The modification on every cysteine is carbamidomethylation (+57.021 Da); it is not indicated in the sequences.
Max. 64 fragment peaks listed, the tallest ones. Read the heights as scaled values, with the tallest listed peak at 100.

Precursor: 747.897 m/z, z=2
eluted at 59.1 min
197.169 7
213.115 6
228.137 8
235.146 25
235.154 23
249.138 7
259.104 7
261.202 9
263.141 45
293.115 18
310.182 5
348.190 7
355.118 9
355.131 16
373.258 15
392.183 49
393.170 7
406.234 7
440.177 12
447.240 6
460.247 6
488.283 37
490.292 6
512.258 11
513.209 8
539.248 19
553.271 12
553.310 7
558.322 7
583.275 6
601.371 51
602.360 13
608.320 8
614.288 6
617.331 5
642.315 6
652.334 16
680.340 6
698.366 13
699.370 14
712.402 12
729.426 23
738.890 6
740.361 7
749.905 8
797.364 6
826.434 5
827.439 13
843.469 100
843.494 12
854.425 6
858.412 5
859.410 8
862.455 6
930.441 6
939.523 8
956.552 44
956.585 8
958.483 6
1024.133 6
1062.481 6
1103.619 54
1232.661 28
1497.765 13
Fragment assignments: 373.258 [y3 +VVR] | 488.283 [y4 +D] | 601.371 [y5 +L] | 729.426 [y6 +Q] | 843.469 [y7 +N] | 956.552 [y8 +L] | 1103.619 [y9 +F] | 1232.661 [y10 +E] | 698.366 [y11²⁺ +Y] | 263.141 [b2 +VY] | 392.183 [b3 +E] | 539.248 [b4 +F] | 652.334 [b5 +L] | 712.402 [y6-NH3] | 826.434 [y7-NH3] | 939.523 [y8-NH3] | 608.320 [y10-NH3²⁺] | 235.146 [a2] | 738.890 [precursor-H2O²⁺] | 228.137 [int LN] | 293.115 [int YE]
Call: VYEFLNQLDVVR (prob. 99%)
Modified residues: none
Calculated monoisotopic mass: 1493.7878 Da
Bonds covered: 9 of 11
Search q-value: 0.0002

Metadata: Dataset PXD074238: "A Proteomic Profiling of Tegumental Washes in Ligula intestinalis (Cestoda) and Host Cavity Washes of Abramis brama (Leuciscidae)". Peptides were produced with trypsin as the protease. MS used: timsTOF Pro.